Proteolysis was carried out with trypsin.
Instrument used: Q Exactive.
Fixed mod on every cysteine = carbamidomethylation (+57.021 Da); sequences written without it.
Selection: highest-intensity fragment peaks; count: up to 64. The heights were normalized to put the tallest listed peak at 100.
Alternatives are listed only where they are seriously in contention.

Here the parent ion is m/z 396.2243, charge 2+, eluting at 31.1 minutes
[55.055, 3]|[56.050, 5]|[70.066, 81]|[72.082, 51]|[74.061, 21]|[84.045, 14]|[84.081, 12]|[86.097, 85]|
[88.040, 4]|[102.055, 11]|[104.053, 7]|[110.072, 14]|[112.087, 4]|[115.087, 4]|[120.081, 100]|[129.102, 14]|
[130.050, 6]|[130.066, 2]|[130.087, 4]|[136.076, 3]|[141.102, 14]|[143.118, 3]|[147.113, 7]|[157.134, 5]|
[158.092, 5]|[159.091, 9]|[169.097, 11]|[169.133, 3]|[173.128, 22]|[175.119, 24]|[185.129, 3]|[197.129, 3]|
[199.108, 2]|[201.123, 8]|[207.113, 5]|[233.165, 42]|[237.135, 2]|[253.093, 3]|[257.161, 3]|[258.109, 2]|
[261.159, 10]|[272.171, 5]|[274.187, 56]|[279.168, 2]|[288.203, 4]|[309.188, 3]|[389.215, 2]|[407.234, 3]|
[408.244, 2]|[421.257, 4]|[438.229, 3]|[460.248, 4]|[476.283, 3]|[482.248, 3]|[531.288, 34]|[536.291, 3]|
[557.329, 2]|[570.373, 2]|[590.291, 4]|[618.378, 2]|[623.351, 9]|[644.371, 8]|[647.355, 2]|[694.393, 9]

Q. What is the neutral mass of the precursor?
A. In daltons, 790.434, from (m/z − 1.00728) × 2.

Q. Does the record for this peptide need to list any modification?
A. No modifications to list.

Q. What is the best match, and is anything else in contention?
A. FLAADVR
Estimated confidence: 99%

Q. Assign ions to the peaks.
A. y1 175.12; y2 274.19; y3 389.22; y4 460.25; y5 531.29; y6 644.37; b2 261.16; y1-NH3 158.09; y2-NH3 257.16; a2 233.17; LA-CO internal 157.13; LA internal 185.13; AAD internal 258.11; imm V 72.08; imm L/I 86.10; imm D 88.04; imm R-NH3 112.09; imm F 120.08